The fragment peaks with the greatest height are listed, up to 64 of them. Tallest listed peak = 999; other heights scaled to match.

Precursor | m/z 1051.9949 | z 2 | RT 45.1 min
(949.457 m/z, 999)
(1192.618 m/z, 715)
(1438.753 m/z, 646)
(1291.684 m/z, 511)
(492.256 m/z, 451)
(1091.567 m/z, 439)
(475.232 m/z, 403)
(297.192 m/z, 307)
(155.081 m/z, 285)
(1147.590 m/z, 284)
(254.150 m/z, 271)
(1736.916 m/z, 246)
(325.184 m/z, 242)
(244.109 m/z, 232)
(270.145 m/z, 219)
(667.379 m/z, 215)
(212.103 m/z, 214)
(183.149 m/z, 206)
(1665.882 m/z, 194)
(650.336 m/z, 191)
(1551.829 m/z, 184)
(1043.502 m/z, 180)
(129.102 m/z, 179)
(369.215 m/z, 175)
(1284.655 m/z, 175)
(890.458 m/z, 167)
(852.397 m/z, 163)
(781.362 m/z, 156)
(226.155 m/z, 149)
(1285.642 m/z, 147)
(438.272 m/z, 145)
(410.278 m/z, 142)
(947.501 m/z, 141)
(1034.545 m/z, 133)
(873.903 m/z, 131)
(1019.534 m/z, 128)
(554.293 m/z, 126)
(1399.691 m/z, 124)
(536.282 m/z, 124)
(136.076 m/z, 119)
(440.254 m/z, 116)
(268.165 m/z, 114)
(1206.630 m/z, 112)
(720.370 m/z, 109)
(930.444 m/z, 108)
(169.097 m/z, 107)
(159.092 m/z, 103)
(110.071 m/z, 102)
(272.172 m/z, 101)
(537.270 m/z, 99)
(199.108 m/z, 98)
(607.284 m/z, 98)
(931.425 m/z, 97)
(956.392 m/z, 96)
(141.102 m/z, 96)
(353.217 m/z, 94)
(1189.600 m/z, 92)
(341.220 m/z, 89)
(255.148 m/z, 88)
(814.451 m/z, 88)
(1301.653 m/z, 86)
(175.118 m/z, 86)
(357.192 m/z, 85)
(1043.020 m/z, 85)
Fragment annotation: 175.118 (y1), 272.172 (y2), 492.256 (y4), 607.284 (y5), 720.370 (y6), 1019.534 (y8), 1147.590 (y10), 1284.655 (y11), 1399.691 (y12), 873.903 (y15^2), 930.444 (y16^2), 244.109 (b2), 357.192 (b3), 956.392 (b8), 255.148 (y2-NH3), 475.232 (y4-NH3), 537.270 (y9-NH3^2), 110.071 (imm(H)), 136.076 (imm(Y)), 159.092 (imm(W))
Top candidate: GWLSEMDHGAWLLDGYPR, high
Modified residues: none
Molecular formula: C96H135N25O27S
Monoisotopic mass: 2101.9680 Da
Mass error: +3.4 ppm
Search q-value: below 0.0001
Protein: Adenylate kinase (adk, B2UQN1)
Protein positions: 74-91
Organism: Akkermansia muciniphila
Precursor neutral mass: 2101.975 Da

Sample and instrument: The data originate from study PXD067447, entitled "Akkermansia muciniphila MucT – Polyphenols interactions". Species of origin: Akkermansia muciniphila ATCC BAA-835. Experimental condition: strain: MucT (ATCC BAA-835); material: cells; medium: basal medium; treatment: vehicle control; time: 12 h. The proteins were cleaved with trypsin. Instrument used: Orbitrap Exploris 480. Fragmentation used: HCD.